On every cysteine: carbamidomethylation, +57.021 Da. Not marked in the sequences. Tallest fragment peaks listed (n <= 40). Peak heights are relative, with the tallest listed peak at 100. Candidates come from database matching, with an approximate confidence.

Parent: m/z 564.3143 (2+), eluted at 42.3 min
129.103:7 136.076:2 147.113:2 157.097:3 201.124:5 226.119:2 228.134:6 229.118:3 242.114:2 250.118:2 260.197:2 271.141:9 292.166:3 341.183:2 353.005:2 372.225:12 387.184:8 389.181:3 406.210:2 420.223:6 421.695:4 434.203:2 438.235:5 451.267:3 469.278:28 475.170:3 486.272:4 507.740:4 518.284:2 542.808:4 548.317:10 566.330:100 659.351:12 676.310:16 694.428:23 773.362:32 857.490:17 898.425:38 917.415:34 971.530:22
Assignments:
y1+ +K: 147.113
y3+ +PQ: 372.225
y4+ +P: 469.278
y5+ +P: 566.330
y6+ +K: 694.428
y7+ +Y: 857.490
y8+ +N: 971.530
y8++: 486.272
b1+ +(carb)-L: 157.097
b2+ +N: 271.141
b3+ +Y: 434.203
b5+ +KP: 659.351
y4-H2O+: 451.267
a1+: 129.103
a3+: 406.210
internal-PQ: 226.119
internal-YK: 292.166
internal-PPPQ: 420.223
imm. Y: 136.076
Ranking:
1. (carb)-LNYKPPPQK	85%
Modified residues: carbamylation on the N-terminus | Elemental formula: C52H82N14O14 | Monoisotopic mass: 1126.6135 Da | Bonds covered: 7 of 8 | Protein: Rho GDP-dissociation inhibitor 2 (ARHGDIB, P52566) | Species: Homo sapiens | Observed mass: 1126.614 Da

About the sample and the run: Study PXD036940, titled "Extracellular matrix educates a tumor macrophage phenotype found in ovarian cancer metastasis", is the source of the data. Species of origin: Homo sapiens. Sample details: clinical group: ovarian cancer metastasis; extract: ECM enrichment, urea solubilization, trypsin digest. Peptides were produced with trypsin as the protease. Analysis was carried out on Q Exactive.